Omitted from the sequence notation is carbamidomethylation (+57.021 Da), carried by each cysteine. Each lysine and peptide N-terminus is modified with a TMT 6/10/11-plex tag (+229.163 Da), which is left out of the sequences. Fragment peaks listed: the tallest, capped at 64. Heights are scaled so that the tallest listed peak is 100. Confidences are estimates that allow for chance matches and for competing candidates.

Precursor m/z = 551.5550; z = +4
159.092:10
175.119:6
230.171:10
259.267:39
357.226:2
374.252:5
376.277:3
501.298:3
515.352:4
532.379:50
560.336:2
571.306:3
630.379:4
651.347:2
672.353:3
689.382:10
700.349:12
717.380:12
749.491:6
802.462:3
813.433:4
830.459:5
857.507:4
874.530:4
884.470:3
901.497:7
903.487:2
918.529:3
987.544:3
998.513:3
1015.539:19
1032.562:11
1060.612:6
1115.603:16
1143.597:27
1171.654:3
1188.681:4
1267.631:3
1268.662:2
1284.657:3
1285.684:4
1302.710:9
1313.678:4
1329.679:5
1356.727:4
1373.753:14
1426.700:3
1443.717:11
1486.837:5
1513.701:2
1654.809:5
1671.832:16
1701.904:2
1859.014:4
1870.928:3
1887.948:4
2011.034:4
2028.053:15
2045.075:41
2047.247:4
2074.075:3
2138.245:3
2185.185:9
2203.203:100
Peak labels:
175.12  y1
532.38  y2
874.53  y5
1060.61  y6
1188.68  y7
1302.71  y8
1373.75  y9
1486.84  y10
1859.01  y13
501.30  b2
717.38  b4
830.46  b5
901.50  b6
1015.54  b7
1143.60  b8
1329.68  b9
1443.72  b10
1671.83  b12
515.35  y2-NH3
630.38  y3-NH3
857.51  y5-NH3
1171.65  y7-NH3
1285.68  y8-NH3
1356.73  y9-NH3
571.31  b3-NH3
700.35  b4-NH3
813.43  b5-NH3
884.47  b6-NH3
998.51  b7-NH3
1426.70  b10-NH3
1654.81  b12-NH3
560.34  a3
689.38  a4
802.46  a5
987.54  a7
1115.60  a8
2203.20  p
159.09  Imm-W
230.17  cleaved tag
Candidates, best first:
  DRSEIANQWNLDKR: 99%
Mods: only the fixed ones
Elemental formula: C89[13C]8H157N27[15N]2O29
Error: -0.1 ppm
Cleavages seen: 11 of 13
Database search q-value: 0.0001
Organism: Bacillus subtilis

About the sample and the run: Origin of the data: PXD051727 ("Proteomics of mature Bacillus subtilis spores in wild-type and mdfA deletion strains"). The sample material stems from Bacillus subtilis PY79. Experimental condition: strain: PY79; material: mature spores; extract: high pH reversed-phase peptide fraction; fraction: 5. Digest: trypsin. Data were collected on Orbitrap Fusion.